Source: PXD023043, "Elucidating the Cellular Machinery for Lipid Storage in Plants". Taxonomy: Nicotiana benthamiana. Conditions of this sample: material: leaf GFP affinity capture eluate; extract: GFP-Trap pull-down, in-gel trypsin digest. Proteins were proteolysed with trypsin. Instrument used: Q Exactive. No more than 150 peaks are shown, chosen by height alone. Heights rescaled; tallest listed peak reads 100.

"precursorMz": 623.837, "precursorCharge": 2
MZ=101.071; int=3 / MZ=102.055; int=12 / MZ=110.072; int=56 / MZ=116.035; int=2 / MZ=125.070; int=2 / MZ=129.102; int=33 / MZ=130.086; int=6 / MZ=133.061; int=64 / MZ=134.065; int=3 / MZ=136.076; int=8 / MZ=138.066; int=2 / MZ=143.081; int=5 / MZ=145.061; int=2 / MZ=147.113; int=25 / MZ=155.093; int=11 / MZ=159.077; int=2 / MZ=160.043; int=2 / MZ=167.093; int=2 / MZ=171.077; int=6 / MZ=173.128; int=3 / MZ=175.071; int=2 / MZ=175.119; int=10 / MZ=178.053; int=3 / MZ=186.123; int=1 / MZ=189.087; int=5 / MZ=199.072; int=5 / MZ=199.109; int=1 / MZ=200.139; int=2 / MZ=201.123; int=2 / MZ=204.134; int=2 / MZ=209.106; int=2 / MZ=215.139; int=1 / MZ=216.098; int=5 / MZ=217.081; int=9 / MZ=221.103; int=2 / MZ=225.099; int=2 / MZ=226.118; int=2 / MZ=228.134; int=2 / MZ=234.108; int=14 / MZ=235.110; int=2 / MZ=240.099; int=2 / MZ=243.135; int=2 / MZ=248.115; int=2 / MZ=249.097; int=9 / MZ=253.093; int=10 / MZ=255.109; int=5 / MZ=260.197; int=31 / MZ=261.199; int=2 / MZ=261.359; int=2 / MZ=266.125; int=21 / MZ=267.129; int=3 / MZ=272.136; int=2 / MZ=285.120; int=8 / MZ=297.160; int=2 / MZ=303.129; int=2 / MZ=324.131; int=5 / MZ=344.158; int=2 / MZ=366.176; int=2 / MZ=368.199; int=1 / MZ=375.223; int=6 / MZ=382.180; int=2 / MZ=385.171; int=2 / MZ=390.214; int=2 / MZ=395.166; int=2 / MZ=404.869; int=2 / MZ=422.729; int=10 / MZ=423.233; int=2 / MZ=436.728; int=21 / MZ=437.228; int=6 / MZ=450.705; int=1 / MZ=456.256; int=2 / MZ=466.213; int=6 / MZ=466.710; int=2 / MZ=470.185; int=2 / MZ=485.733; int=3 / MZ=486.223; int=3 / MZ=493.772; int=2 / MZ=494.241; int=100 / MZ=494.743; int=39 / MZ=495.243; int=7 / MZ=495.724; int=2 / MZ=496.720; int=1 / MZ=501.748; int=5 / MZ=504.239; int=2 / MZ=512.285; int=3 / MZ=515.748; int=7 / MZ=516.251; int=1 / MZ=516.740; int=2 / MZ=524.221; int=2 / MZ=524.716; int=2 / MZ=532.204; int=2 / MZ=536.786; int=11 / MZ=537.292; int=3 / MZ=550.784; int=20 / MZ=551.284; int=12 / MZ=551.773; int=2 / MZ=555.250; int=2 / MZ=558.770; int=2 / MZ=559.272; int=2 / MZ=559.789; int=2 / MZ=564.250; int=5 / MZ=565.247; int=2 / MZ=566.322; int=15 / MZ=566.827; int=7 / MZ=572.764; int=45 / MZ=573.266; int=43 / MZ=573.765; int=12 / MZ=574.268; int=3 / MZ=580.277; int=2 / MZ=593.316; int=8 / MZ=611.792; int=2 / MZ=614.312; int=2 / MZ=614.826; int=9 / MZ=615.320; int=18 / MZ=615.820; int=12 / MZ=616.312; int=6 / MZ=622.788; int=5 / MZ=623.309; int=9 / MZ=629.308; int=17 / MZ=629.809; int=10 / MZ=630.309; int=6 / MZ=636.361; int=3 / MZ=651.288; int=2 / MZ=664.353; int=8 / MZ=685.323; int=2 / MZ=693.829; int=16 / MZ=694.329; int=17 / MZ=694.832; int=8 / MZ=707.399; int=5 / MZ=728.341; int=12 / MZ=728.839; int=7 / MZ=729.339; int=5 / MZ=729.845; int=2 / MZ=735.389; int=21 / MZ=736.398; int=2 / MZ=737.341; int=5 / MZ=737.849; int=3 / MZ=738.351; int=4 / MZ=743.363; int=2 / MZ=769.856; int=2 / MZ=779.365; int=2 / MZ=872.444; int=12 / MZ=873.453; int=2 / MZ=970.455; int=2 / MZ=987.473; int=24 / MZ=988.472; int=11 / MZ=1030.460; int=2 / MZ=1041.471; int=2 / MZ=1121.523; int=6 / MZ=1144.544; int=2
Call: DRLAHAAHDIK
How sure: 0.99
Modifications: none
Formula: C53H87N19O16
Explained intensity: 50%
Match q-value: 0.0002
Precursor neutral mass: 1245.659 Da
Ions assigned: 147.11 y1; 260.20 y2; 375.22 y3; 512.29 y4; 566.32 y10++; 272.14 b2; 456.26 b4; 593.32 b5; 297.16 b5++; 664.35 b6; 735.39 b7; 368.20 b7++; 872.44 b8; 436.73 b8++; 987.47 b9; 494.24 b9++; 550.78 b10++; 129.10 y1-H2O; 130.09 y1-NH3; 422.73 y8-H2O++; 255.11 b2-NH3; 970.46 b9-NH3; 485.73 b9-NH3++; 636.36 a6; 707.40 a7; 614.83 parent-H2O++; 615.32 parent-NH3++; 143.08 int(AA); 225.10 int(HD-CO); 253.09 int(HD); 324.13 int(AHD); 366.18 int(HDI); 395.17 int(AAHD); 110.07 imm(H); 261.20 y2 iso1; 423.23 y8-H2O++ iso1; 437.23 b8++ iso1; 494.74 b9++ iso1; 495.24 b9++ iso2; 551.28 b10++ iso1; 566.83 y10++ iso1; 615.82 parent-NH3++ iso1; 736.40 b7 iso1; 873.45 b8 iso1; 988.47 b9 iso1